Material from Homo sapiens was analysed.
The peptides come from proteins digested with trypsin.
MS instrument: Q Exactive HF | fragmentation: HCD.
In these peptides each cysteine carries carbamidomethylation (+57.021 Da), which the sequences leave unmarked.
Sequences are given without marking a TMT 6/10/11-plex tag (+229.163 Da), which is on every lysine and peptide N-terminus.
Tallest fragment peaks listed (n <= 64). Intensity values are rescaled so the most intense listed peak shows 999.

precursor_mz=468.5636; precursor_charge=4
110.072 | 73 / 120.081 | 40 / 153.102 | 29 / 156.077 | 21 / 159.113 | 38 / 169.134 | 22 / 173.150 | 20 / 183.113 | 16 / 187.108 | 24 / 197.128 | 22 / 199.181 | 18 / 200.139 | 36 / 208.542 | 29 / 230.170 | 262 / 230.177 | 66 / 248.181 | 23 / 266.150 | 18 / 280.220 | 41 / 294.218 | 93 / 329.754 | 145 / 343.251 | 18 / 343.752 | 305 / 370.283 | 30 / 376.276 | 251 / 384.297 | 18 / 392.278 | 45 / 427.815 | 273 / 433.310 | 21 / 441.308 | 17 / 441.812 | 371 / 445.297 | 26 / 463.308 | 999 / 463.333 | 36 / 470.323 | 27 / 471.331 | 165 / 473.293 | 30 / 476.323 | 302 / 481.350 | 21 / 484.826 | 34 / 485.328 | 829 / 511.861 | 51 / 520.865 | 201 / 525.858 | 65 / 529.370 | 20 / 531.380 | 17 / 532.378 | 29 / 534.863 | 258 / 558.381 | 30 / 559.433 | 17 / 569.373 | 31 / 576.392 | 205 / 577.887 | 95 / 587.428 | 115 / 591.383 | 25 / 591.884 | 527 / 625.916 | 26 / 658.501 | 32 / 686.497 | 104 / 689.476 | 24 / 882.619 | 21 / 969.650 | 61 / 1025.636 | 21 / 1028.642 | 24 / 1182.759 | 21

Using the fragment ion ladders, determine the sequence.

The precursor ion at m/z 468.5636 carries charge 4+, so its neutral mass is 1870.225 Da.

y series, reading in from the C-terminus, initial value water plus a proton (19.018):
y1 376.276: +357.258 = K(+229.16)
y2 463.308: +87.032 = S
y3 576.392: +113.084 = L/I
y4 689.476: +113.084 = L/I
From the last y ion to the intact peptide (MH+): 1181.76 = a stretch that the mass alone does not identify

Stepping through the b ions from the N-terminus, beginning from a proton (1.007):
b1 587.428: +586.421 = K(+229.16) with the terminal +229.16
b2 686.497: +99.069 = V
b4 882.619: +196.122 = maybe P + V; order not shown
b5 969.650: +87.031 = S
b7 1182.759: +213.109 = maybe G + R, or N + V; order not shown

Partial sequence: KV<gap 196.122>S<gap 213.109>LLSK. Each L may be isoleucine.

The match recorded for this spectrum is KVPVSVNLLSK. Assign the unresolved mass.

- PV: calculated 196.121, observed 196.122
- VN: calculated 213.111, observed 213.109
The whole peptide comes to 1870.222 Da, against 1870.225 measured.

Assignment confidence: 99%
Matched peaks: {"463.308": "y(2)", "485.328": "b(5) 2+", "591.884": "b(7) 2+", "441.812": "b(4) 2+", "343.752": "b(2) 2+", "476.323": "b(5)-H2O 2+", "230.170": "whole tag", "534.863": "b(6) 2+", "376.276": "y(1)", "576.392": "y(3)", "587.428": "b(1)", "686.497": "b(2)", "294.218": "b(1) 2+", "525.858": "b(6)-H2O 2+", "969.650": "b(5)", "392.278": "b(3) 2+", "159.113": "int(VS-CO)", "658.501": "a(2)", "558.381": "y(3)-H2O", "445.297": "y(2)-H2O", "689.476": "y(4)", "187.108": "int(VS)", "169.134": "int(VP-CO)", "197.128": "int(VP)", "882.619": "b(4)", "1182.759": "b(7)", "559.433": "a(1)"}